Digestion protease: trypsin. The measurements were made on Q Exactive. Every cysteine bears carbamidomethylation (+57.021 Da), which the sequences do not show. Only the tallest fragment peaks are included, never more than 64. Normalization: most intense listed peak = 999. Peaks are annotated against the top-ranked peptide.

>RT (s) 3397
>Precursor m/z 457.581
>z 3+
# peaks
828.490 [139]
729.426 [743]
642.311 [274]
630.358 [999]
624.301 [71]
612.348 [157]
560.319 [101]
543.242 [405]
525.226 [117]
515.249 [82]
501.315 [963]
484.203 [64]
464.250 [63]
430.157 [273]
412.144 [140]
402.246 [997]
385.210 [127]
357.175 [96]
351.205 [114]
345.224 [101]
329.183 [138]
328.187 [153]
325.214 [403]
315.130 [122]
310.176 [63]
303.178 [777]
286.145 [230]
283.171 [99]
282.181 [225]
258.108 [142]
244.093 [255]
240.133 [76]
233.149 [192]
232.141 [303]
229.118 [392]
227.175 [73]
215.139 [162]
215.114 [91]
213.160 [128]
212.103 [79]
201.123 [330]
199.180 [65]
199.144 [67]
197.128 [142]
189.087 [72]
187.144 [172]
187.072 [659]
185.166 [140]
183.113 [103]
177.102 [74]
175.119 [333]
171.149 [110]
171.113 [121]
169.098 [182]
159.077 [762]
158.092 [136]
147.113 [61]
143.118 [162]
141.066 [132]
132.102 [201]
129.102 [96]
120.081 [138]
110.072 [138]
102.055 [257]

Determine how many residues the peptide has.
Length: 14 residues.

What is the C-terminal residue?
Arginine, symbol R.

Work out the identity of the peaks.
y1 +R (175.119), y2 +G (232.141), y3 +A (303.178), y4 +V (402.246), y5 +V (501.315), y6 +E (630.358), y7 +V (729.426), y8 +V (828.490), b2 +DA (187.072), b3 +A (258.108), b4 +G (315.130), b5 +D (430.157), b6 +L (543.242), b7 +V (642.311), y1-NH3 (158.092), y2-NH3 (215.114), y6-H2O (612.348), b5-H2O (412.144), b6-H2O (525.226), b7-H2O (624.301), a2 (159.077), a6 (515.249), int VA-CO (143.118), int VA (171.113), int VV-CO (171.149), int LV-CO (185.166), int VV (199.144), int DL-CO (201.123), int LV (213.160), int DL (229.118), int AGD (244.093), int DLV (328.187), int AGDL (357.175), int GDLV (385.210), E immonium (102.055)

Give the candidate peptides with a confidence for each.
DAAGDLVVEVVAGR (99%)

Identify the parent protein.
Thioredoxin domain-containing protein (FRAAL5494, Q0REI3), residues 41 to 54.

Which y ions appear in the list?
y1, y2, y3, y4, y5, y6, y7 and y8.

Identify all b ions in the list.
b2, b3, b4, b5, b6 and b7.